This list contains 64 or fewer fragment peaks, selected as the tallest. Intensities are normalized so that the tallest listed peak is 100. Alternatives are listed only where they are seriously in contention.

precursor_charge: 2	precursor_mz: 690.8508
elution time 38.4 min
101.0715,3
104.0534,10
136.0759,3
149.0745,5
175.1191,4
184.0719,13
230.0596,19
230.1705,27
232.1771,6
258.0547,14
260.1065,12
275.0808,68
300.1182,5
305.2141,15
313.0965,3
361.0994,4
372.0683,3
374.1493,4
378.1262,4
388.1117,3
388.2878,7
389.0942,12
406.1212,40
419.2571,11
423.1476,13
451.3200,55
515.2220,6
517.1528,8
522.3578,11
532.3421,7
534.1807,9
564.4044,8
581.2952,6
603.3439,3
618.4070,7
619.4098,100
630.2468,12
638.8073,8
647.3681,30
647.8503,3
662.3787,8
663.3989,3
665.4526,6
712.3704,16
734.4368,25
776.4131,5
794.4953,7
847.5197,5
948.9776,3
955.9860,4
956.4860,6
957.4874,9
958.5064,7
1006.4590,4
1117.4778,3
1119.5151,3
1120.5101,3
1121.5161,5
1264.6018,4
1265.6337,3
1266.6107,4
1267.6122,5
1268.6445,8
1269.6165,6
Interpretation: C(+57.02)NMQIDPAK(+304.21) (confidence 0.99)
Modifications: carbamidomethylation on C1 and a TMTpro tag on K9
Theoretical neutral mass: 1379.6862 Da
Share of listed intensity explained: 54%
Bonds covered: 7 of 8
Residues the ladder does not order: C1-N2
Fragment matches: [(101.0715, "Q immonium"), (104.0534, "M immonium"), (258.0547, "b2-NH3+"), (260.1065, "MQ internal"), (275.0808, "b2+"), (305.2141, "whole tag"), (374.1493, "NMQ internal"), (378.1262, "a3+"), (388.1117, "b3-H2O+"), (389.0942, "b3-NH3+"), (406.1212, "b3+"), (451.3200, "y1+"), (517.1528, "b4-NH3+"), (522.3578, "y2+"), (534.1807, "b4+"), (619.4098, "y3+"), (734.4368, "y4+"), (847.5197, "y5+")]

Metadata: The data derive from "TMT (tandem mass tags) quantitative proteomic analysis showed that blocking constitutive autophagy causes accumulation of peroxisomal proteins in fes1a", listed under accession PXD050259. Organism of origin: Arabidopsis thaliana. Recorded for this sample: material: seedlings; medium: MS solid medium. Digestion: trypsin. The fragmentation method was HCD, and the measurements were made on Q Exactive HF.